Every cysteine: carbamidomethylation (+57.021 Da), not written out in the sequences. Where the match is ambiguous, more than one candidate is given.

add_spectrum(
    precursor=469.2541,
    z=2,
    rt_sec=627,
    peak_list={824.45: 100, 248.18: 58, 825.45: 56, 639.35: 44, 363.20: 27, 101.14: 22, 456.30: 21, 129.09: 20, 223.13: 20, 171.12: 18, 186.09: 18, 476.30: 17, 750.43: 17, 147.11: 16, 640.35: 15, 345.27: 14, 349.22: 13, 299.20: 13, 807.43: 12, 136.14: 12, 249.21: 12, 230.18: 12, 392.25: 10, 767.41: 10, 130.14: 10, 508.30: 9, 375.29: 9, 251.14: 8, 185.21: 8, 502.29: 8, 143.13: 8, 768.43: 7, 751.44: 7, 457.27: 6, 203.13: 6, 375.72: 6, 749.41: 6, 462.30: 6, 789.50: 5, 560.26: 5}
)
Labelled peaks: 824.45 y7, 248.18 y2, 825.45 y7 iso1, 639.35 y5, 363.20 y3, 129.09 y1-H2O, 171.12 b2, 476.30 y4, 750.43 y6-NH3, 147.11 y1, 640.35 y5 iso1, 345.27 y3-H2O, 299.20 b3, 807.43 y7-NH3, 136.14 imm(Y), 230.18 y2-H2O, 767.41 y6, 143.13 a2, 751.44 y6-NH3 iso1, 749.41 y6-H2O, 462.30 b4
Interpretation: IGQYLDTK [firm, 99%]
PTMs: none
Monoisotopic mass: 936.4916 Da
Mass error: +2.1 ppm
Bond coverage: 7 of 7
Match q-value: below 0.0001
Protein: Uncharacterized protein (Nmar_0269, A9A337)
Observed mass: 936.494 Da
Stretches of unproven order: none

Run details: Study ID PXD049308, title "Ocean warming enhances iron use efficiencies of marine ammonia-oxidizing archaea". This sample is of Nitrosopumilus maritimus SCM1 origin. Recorded for this sample: strain: SCM1; material: whole cells; medium: trace metal clean medium with 1 mM ammonia. Protease: trypsin. Acquired on Orbitrap Fusion. Fragment masses are of low resolution, good to about 0.5 m/z.